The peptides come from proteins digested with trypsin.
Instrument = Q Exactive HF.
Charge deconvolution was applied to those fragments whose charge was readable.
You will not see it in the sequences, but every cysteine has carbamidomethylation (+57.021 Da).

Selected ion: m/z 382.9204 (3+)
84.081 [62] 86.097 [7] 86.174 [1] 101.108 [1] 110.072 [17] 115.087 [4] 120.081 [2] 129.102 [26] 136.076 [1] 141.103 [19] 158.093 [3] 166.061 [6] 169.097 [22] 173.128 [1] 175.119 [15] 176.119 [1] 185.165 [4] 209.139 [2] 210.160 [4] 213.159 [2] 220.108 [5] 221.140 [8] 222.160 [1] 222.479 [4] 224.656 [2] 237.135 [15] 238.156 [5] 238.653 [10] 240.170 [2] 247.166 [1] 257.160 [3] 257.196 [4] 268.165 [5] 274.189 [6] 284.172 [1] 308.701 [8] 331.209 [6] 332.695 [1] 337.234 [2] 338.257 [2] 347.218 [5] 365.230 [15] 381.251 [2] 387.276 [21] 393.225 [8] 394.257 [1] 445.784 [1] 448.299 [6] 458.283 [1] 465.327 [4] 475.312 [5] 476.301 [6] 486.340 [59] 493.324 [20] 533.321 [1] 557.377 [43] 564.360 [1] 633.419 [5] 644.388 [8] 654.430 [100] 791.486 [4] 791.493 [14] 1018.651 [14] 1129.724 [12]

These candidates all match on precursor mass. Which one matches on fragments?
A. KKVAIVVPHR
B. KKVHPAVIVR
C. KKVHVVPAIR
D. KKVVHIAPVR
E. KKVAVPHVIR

Option: B; peptide: KKVHPAVIVR.

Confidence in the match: confident, 99%
Fragment ions:
- 84.081: imm(K-NH3)
- 86.097: imm(L/I)
- 101.108: a1
- 110.072: imm(H)
- 129.102: b2++
- 141.103: PA-CO internal
- 158.093: y1-NH3
- 169.097: PA internal
- 175.119: y1
- 185.165: VI-CO internal
- 209.139: VH-CO internal
- 213.159: VI internal
- 237.135: VH internal
- 238.653: b4-NH3++
- 240.170: b2-NH3
- 247.166: b4++
- 257.160: y2-NH3
- 257.196: b2
- 268.165: PAV internal
- 274.189: y2
- 331.209: b6++
- 338.257: b3-H2O
- 365.230: KVH internal
- 381.251: PAVI internal
- 387.276: y3
- 445.784: y8++
- 465.327: a4
- 475.312: b4-H2O
- 476.301: b4-NH3
- 486.340: y4
- 493.324: b4
- 557.377: y5
- 644.388: b6-NH3
- 654.430: y6
- 791.486: y7
- 1018.651: y9